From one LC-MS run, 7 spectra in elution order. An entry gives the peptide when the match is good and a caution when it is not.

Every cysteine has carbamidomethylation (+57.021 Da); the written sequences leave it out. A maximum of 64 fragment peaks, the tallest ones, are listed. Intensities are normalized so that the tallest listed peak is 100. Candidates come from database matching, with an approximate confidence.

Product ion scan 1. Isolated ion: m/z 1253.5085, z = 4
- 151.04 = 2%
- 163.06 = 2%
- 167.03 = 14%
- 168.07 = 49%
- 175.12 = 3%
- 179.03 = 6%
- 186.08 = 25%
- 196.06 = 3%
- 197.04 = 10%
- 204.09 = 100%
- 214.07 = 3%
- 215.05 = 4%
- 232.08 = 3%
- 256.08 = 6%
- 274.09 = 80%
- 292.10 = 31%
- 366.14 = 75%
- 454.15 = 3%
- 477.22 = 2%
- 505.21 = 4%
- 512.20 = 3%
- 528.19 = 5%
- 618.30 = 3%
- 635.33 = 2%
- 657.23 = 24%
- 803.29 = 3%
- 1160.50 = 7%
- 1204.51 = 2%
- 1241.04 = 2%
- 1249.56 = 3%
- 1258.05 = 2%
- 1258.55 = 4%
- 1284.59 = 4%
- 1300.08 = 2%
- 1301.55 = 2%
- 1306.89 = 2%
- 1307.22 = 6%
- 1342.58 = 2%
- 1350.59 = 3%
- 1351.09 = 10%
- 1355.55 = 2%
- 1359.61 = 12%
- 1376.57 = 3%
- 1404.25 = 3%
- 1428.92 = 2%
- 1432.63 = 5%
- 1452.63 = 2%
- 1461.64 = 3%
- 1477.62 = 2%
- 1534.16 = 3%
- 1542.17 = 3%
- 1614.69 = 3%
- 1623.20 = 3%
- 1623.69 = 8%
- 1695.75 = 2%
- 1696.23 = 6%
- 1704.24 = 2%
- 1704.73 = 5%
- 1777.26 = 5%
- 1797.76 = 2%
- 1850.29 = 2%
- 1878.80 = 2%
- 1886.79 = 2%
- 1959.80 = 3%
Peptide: QQQHLFGSNVTDCSGNFCLFR, glycosylated (about 2496 Da of glycan, composition uncertain)
How sure: high, 90%
Fragment ions: ox HexNAc at 204.09; ox NeuAc-H2O at 274.09; ox HexHexNAc at 366.14; ox HexNAc-2H2O at 168.07; ox NeuAc at 292.10; ox HexNAc-H2O at 186.08; ox HexHexNAcNeuAc at 657.23; Y1++ at 1359.61; Y4++ 13C at 1623.69; y9 at 1160.50; ox Hex2HexNAc at 528.19; Y0++ 13C at 1258.55; b4-NH3 at 505.21; Y4++ at 1623.20; Y3++ at 1542.17; y1 at 175.12; b5-NH3 at 618.30; y11 at 1376.57; Y0++ at 1258.05; Y5++ at 1704.24; b5 at 635.33

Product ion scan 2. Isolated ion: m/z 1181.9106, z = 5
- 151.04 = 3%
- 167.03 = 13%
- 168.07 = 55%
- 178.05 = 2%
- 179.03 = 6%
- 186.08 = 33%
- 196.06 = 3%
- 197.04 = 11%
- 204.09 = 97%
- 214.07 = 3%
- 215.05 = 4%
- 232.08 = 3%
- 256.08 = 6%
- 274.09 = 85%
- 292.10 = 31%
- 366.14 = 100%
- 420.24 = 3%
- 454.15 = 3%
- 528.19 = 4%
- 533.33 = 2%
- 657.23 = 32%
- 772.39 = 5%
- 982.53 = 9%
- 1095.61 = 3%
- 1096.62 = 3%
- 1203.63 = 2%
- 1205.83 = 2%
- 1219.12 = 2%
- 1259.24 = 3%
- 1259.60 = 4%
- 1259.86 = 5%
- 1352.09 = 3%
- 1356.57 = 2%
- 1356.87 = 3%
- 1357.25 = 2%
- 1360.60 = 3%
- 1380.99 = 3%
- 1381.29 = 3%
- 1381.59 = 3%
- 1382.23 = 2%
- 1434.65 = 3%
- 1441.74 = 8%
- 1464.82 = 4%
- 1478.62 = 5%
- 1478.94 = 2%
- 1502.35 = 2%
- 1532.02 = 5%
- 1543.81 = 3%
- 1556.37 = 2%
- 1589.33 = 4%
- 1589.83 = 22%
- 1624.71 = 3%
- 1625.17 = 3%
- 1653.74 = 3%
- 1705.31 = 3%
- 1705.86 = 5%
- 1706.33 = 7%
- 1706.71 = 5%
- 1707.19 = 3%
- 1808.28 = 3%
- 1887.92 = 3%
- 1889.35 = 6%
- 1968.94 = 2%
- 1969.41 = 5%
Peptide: no reliable match

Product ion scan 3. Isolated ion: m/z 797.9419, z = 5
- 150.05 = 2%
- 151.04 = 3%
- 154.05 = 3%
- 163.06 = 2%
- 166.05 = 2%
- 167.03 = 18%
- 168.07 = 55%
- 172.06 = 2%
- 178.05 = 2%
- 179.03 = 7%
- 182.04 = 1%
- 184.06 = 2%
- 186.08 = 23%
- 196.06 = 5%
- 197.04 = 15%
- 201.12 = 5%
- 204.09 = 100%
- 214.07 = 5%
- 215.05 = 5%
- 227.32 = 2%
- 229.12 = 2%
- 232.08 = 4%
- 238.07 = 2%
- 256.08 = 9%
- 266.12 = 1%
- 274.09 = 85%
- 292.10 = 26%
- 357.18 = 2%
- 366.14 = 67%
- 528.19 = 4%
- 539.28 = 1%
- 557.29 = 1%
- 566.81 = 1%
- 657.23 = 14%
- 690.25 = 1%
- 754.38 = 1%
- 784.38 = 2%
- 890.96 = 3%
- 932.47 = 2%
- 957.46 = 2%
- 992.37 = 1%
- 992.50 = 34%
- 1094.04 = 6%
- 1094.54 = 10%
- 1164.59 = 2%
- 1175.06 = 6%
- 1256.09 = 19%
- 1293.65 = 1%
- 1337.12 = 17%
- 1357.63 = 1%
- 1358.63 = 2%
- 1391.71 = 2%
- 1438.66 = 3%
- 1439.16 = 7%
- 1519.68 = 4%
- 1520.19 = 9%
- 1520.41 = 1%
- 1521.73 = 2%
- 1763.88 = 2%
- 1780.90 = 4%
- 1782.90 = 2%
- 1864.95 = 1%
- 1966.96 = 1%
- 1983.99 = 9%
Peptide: DLQSLEDILHQVEN(HexNAc4Hex5NeuAc2)K
How sure: high, 90%
Modifications: an N-glycan of composition HexNAc4Hex5NeuAc2 on N14
Calculated mass: 3984.6727 Da
Error: +0.1 ppm
Bonds covered: 6 of 14
Fragment ions: ox HexNAc at 204.09; ox NeuAc-H2O at 274.09; ox HexHexNAc at 366.14; ox HexNAc-2H2O at 168.07; Y1++ at 992.50; ox NeuAc at 292.10; ox HexNAc-H2O at 186.08; Y4++ at 1256.09; Y5++ at 1337.12; ox HexHexNAcNeuAc at 657.23; Y2++ 13C at 1094.54; Y1 at 1983.99; Y3++ at 1175.06; Y2++ at 1094.04; a2 at 201.12; ox Hex2HexNAc at 528.19; Y0 at 1780.90; Y0++ at 890.96; b10 at 1164.59; b12 at 1391.71; b3 at 357.18; b2 at 229.12; b5-H2O at 539.28; int. HQ at 266.12; b5 at 557.29; y6 at 754.38

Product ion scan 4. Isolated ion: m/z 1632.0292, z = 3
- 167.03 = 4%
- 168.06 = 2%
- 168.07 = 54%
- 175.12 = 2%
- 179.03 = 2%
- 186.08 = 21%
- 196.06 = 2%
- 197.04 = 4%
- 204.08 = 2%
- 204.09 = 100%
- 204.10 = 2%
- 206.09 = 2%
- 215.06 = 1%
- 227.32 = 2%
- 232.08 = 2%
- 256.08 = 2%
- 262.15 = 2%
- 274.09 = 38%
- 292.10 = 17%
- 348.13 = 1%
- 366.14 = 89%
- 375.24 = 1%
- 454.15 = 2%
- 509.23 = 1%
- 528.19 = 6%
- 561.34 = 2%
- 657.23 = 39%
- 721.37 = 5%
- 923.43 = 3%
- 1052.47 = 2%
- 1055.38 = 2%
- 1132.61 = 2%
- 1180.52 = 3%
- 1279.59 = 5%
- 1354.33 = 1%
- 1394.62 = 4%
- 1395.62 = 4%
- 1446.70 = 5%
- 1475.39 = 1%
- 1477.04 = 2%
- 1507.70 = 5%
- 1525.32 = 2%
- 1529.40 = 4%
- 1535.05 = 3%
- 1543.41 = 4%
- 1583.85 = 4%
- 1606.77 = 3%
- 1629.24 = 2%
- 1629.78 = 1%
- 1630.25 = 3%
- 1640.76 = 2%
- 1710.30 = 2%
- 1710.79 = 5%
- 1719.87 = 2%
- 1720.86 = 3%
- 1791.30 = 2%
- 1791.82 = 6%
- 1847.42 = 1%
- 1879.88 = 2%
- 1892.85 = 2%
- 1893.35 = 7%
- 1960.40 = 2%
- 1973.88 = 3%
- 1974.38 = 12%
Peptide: VEN(HexNAc4Hex5NeuAc2)TTVYYLVLDVQESDCSVLSR
How sure: high, 90%
Modifications: an N-glycan of composition HexNAc4Hex5NeuAc2 on N3
Calculated mass: 4893.0677 Da
Error: -0.4 ppm
Bonds covered: 13 of 22
Fragment ions: ox HexNAc at 204.09; ox HexHexNAc at 366.14; ox HexNAc-2H2O at 168.07; ox HexHexNAcNeuAc at 657.23; ox NeuAc-H2O at 274.09; ox HexNAc-H2O at 186.08; ox NeuAc at 292.10; ox Hex2HexNAc at 528.19; y11 at 1279.59; Y4++ 13C at 1710.79; y13 at 1507.70; y6 at 721.37; Y1++ at 1446.70; y12 13C at 1395.62; y12 at 1394.62; y10 at 1180.52; y14 at 1606.77; y8 at 923.43; y15 13C at 1720.86; Y5++ at 1791.30; y1 at 175.12; y15 at 1719.87; Y4++ at 1710.30; y2 at 262.15; y9 at 1052.47; y5 at 561.34; y3 at 375.24

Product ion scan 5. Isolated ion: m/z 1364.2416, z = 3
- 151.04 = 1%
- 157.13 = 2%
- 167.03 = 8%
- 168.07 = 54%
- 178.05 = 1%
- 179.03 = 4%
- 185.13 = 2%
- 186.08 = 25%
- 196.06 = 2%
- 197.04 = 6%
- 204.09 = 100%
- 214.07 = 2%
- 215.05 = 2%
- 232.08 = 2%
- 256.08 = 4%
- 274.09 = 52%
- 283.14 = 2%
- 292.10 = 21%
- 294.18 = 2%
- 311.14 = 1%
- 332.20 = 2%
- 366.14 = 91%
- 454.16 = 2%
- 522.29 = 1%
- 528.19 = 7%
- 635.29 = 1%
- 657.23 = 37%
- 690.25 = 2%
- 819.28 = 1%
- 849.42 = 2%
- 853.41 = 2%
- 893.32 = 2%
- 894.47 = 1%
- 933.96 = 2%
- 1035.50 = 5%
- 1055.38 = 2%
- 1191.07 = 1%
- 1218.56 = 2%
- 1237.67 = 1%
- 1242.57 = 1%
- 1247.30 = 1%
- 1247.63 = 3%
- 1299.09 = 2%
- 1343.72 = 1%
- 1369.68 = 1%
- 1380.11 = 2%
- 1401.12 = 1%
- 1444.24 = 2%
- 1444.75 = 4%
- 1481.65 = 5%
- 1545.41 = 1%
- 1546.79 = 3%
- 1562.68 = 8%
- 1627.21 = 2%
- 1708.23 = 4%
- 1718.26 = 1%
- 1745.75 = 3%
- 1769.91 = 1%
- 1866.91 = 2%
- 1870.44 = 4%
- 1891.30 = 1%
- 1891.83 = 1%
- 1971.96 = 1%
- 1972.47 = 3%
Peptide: LGACNDTLQQLMEVFK plus an N-glycan near 2223 Da; its composition is open, taking the precursor as the M+1 isotope peak
How sure: high, 90%
Fragment ions: ox HexNAc at 204.09; ox HexHexNAc at 366.14; ox HexNAc-2H2O at 168.07; ox HexNAc-H2O at 186.08; ox Hex2HexNAc at 528.19; Y1++ at 1035.50; Y5++ at 1380.11; Y0 at 1866.91; Y4++ at 1299.09; Y0++ at 933.96; y2 at 294.18; y7 at 894.47; y4 at 522.29

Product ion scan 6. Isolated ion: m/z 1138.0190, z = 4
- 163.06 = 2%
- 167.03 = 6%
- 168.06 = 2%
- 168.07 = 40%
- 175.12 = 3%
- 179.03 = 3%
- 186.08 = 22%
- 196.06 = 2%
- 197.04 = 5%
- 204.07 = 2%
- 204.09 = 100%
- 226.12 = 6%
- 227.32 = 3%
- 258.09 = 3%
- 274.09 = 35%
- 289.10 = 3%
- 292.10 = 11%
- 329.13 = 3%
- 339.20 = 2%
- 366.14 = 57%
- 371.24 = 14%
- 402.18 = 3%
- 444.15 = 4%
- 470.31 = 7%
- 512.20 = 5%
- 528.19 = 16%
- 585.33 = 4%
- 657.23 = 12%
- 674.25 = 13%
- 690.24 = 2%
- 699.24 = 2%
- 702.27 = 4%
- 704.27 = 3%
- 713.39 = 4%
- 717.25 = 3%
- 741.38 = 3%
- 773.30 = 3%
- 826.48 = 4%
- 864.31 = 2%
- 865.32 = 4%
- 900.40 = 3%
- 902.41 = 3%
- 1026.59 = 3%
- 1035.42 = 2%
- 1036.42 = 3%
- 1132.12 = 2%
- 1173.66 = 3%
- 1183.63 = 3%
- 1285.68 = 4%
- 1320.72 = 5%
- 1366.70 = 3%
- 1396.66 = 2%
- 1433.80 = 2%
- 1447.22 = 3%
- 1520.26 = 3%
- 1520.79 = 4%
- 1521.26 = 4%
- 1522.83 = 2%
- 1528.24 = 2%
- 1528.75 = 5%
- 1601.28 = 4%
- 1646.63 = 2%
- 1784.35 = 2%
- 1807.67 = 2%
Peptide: VSN(HexNAc4Hex7Fuc1NeuAc1)QTLSLFFTVLQDVPVR at M+2
How sure: high, 90%
Modifications: an N-glycan of composition HexNAc4Hex7Fuc1NeuAc1 on N3
Calculated mass: 4546.0141 Da
Bonds covered: 10 of 18
Fragment ions: ox HexNAc at 204.09; ox HexHexNAc at 366.14; ox HexNAc-2H2O at 168.07; ox NeuAc-H2O at 274.09; ox HexNAc-H2O at 186.08; ox Hex2HexNAc at 528.19; y3 at 371.24; ox HexHexNAcNeuAc at 657.23; ox NeuAc at 292.10; y4 at 470.31; y11 at 1320.72; Y5++ 13C at 1528.75; ox HexHexNAcFuc at 512.20; y5 at 585.33; y7 at 826.48; y6 at 713.39; Y1++ at 1183.63; y1 at 175.12; Y4++ at 1447.22; y10 at 1173.66; y9 at 1026.59; y12 at 1433.80; Y5++ at 1528.24

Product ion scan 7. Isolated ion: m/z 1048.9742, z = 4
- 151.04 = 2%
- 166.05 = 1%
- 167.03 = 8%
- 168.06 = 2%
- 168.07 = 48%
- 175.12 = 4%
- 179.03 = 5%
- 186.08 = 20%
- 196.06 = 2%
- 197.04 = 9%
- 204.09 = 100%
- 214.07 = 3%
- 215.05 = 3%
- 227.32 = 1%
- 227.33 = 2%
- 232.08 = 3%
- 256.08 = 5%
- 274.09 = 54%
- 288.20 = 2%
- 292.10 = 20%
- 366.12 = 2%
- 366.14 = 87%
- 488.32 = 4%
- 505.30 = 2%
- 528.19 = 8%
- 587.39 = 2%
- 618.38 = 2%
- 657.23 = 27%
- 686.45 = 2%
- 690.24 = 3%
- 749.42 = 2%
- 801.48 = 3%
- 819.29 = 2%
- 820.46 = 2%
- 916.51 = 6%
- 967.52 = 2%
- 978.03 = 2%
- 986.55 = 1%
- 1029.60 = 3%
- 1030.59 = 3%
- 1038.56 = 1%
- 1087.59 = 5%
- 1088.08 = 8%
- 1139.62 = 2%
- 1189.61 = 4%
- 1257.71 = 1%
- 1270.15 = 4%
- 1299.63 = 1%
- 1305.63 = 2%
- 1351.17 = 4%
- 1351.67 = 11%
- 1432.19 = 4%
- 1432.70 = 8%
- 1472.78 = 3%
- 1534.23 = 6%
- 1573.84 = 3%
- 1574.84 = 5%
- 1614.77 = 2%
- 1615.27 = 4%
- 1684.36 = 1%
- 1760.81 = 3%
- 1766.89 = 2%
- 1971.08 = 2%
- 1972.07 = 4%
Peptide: AVNITSENLIDDVVSLIR plus an N-glycan near 2222 Da; its composition is open
How sure: high, 90%
Fragment ions: ox HexNAc at 204.09; ox HexHexNAc at 366.14; ox NeuAc-H2O at 274.09; ox HexNAc-2H2O at 168.07; ox HexHexNAcNeuAc at 657.23; ox HexNAc-H2O at 186.08; ox NeuAc at 292.10; Y4++ 13C at 1351.67; Y5++ 13C at 1432.70; Y1++ 13C at 1088.08; ox Hex2HexNAc at 528.19; y8 at 916.51; y14 13C at 1574.84; Y1++ at 1087.59; Y0 13C at 1972.07; Y5++ at 1432.19; y1 at 175.12; y4 at 488.32; Y3++ at 1270.15; Y4++ at 1351.17; y14 at 1573.84; y13 at 1472.78; y7 at 801.48; y9 at 1029.60; y5 at 587.39; y6 at 686.45; Y0 at 1971.08; y2 at 288.20

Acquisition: Conditions of this sample: material: plasma. Proteins were digested with trypsin. Fragmentation was carried out by HCD.